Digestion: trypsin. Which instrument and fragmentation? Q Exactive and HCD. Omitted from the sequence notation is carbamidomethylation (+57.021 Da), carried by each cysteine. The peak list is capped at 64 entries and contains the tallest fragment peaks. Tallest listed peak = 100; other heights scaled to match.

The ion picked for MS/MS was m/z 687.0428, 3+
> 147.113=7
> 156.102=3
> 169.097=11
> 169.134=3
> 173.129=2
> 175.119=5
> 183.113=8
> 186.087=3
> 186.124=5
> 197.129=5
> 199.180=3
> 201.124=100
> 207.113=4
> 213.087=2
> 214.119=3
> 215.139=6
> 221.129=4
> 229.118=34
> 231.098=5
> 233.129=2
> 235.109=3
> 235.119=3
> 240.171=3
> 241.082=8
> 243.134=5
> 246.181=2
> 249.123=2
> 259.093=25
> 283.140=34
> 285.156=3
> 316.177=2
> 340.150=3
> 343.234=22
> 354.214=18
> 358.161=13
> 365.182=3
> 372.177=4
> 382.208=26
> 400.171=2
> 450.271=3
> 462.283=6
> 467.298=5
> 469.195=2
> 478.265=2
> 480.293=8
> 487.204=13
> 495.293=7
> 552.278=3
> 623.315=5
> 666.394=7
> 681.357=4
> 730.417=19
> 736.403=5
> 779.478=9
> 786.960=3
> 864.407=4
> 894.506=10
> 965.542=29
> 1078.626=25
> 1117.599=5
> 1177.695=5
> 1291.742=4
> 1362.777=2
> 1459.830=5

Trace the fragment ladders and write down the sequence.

Converting the precursor at m/z 687.0428 (3+) to neutral mass gives 2058.107 Da.

For the y series, read from the C-terminus and start from water plus a proton (19.018):
y1 147.113: +128.095 = K
y2 246.181: +99.068 = V
y3 343.234: +97.053 = P
y4 480.293: +137.059 = H
y6 666.394: +186.101 = maybe S + V; order not shown
y7 779.478: +113.084 = L/I
y8 894.506: +115.028 = D
y9 965.542: +71.036 = A
y10 1078.626: +113.084 = L/I
y11 1177.695: +99.069 = V
y12 1291.742: +114.047 = N
y13 1362.777: +71.035 = A
y14 1459.830: +97.053 = P
The last y ion falls 599.28 short of MH+, which corresponds to a stretch of undetermined residues

Series: b; read from: N-terminus; start: a proton (1.007):
b2 229.118: +228.111 = maybe D + L/I, or E + V, or M + P; order not shown
b3 358.161: +129.043 = E
b4 487.204: +129.043 = E

From b 487.204, y 1459.830 and the neutral mass: 113.09 = L/I

Together the steps give [gap 228.111]EELPANVLADL[gap 186.101]HPVK, with each open stretch written as its mass. L = Leu or Ile.

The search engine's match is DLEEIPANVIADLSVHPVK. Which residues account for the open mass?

- DL: calculated 228.111, observed 228.111
- SV: calculated 186.100, observed 186.101
Total: 2058.100 Da calculated, 2058.107 Da from the precursor.

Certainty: firm, 99%
Ion assignments: 201.124 = a2, 229.118 = b2, 283.140 = internal PAN, 965.542 = y9, 382.208 = internal PANV, 259.093 = internal EE, 1078.626 = y10, 343.234 = y3, 730.417 = y14++, 358.161 = b3, 487.204 = b4, 169.097 = internal PA, 894.506 = y8, 779.478 = y7, 241.082 = internal EE-H2O, 480.293 = y4, 147.113 = y1, 666.394 = y6, 495.293 = internal PANVI, 215.139 = internal LE-CO, 462.283 = y4-H2O, 243.134 = internal LE, 197.129 = internal PV, 231.098 = internal EE-CO, 1177.695 = y11, 186.124 = internal NV-CO, 1459.830 = y14, 372.177 = internal LEE, 1291.742 = y12, 864.407 = b8-H2O, 214.119 = internal NV, 285.156 = internal ANV, 786.960 = y15++, 340.150 = b3-H2O, 169.134 = internal PV-CO, 186.087 = internal AN, 235.119 = internal HP, 1362.777 = y13, 246.181 = y2, 469.195 = b4-H2O